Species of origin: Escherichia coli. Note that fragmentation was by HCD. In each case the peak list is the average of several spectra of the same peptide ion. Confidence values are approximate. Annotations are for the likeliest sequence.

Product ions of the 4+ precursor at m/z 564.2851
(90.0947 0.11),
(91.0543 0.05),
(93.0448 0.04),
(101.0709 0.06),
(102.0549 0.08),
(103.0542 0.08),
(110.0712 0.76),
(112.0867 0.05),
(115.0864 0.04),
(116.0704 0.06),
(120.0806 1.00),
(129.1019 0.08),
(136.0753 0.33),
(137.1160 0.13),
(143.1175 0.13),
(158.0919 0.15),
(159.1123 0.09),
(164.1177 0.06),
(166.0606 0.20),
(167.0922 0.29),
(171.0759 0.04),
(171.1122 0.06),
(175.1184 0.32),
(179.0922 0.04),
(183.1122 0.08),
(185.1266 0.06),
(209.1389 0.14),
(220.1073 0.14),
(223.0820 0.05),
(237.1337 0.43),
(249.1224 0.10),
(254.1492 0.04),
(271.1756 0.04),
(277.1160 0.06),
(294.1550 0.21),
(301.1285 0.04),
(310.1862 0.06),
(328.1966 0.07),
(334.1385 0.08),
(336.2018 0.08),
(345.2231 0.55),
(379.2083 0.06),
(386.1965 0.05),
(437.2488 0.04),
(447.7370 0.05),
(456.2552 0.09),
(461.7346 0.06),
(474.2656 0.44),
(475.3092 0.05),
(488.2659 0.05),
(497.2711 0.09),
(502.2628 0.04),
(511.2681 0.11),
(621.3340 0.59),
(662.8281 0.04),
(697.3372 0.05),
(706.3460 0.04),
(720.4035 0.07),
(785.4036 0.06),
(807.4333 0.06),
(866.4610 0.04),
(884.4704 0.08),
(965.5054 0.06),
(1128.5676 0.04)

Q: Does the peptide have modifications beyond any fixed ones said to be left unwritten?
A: Yes, the peptide carries a diglycine remnant of ubiquitin on S5.

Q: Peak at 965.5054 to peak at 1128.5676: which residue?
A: A residue mass of 163.0633, that of tyrosine (Y), matches the observed gap of 163.0622.

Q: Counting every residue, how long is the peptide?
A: A total of 19 residues.

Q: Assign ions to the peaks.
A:
m/z 102.0549: Imm-E
m/z 110.0712: Imm-H
m/z 112.0867: Imm-R-NH3
m/z 120.0806: Imm-F
m/z 136.0753: Imm-Y
m/z 143.1175: internal GI-CO
m/z 158.0919: y1-NH3+
m/z 171.1122: internal GI
m/z 175.1184: y1+
m/z 185.1266: internal AL
m/z 209.1389: a2+
m/z 237.1337: b2+
m/z 249.1224: internal FE-CO
m/z 271.1756: y2-NH3+
m/z 277.1160: internal FE
m/z 301.1285: internal HY
m/z 328.1966: y3-NH3+
m/z 334.1385: internal FEG
m/z 336.2018: b3+
m/z 345.2231: y3+
m/z 456.2552: y4-H2O+
m/z 474.2656: y4+
m/z 621.3340: y5+
m/z 720.4035: y6+
m/z 807.4333: y7+
m/z 965.5054: y9+
m/z 1128.5676: y10+

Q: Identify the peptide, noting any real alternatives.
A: VHVMS[GG]HALHYGTSVFEGIR 99%

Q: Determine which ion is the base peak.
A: The ion Imm-F accounts for m/z 120.0806: the immonium ion of phenylalanine.

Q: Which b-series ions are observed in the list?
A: b2 and b3.